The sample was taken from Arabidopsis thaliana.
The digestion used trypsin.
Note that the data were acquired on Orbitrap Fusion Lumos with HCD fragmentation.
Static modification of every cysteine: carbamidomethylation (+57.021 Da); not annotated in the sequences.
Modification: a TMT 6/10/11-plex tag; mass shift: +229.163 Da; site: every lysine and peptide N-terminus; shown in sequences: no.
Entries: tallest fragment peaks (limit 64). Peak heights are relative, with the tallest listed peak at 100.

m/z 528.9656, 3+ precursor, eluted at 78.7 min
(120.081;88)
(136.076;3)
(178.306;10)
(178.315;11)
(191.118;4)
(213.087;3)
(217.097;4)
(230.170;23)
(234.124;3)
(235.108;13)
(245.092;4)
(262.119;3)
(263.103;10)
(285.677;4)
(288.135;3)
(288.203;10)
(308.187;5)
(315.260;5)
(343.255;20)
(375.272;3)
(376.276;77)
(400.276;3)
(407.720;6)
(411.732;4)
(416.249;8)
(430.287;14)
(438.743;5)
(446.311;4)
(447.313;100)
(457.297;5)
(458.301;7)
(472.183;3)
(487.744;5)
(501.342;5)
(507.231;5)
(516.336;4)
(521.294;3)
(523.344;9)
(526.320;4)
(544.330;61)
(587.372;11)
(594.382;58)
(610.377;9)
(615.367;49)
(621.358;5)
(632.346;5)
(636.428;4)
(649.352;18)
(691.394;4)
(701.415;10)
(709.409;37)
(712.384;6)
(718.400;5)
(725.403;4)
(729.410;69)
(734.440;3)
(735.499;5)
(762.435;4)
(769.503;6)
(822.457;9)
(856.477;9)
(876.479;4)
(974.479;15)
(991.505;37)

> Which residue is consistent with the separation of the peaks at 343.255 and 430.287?
Gap 87.032: serine (S), residue mass 87.032.

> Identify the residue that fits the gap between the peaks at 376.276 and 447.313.
That is a gap of 71.037, so it matches alanine (A) (residue mass 71.037).

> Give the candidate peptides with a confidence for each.
1. LSNANFDFAK (very high)

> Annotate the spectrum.
y1 = 376.276 | y2 = 447.313 | y3 = 594.382 | y4 = 709.409 | y5 = 856.477 | b1 = 343.255 | b2 = 430.287 | b3 = 544.330 | b4 = 615.367 | b5 = 729.410 | b6 = 876.479 | b7 = 991.505 | y4-H2O = 691.394 | b3-H2O = 526.320 | b5-NH3 = 712.384 | b7-NH3 = 974.479 | a1 = 315.260 | a3 = 516.336 | a4 = 587.372 | a5 = 701.415 | internal-NF-CO = 234.124 | internal-FD-CO = 235.108 | internal-NF = 262.119 | internal-FD = 263.103 | imm F = 120.081 | cleaved tag = 230.170

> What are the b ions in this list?
b1, b2, b3, b4, b5, b6 and b7.

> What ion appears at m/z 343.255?
For m/z 343.255, the assignment is b1: the first residue (L), charge 1+.

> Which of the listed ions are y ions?
y1, y2, y3, y4 and y5.

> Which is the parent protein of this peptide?
Xylulose kinase 2 (XK2, Q949W8), residues 82 to 91 (shared; other genes: 3).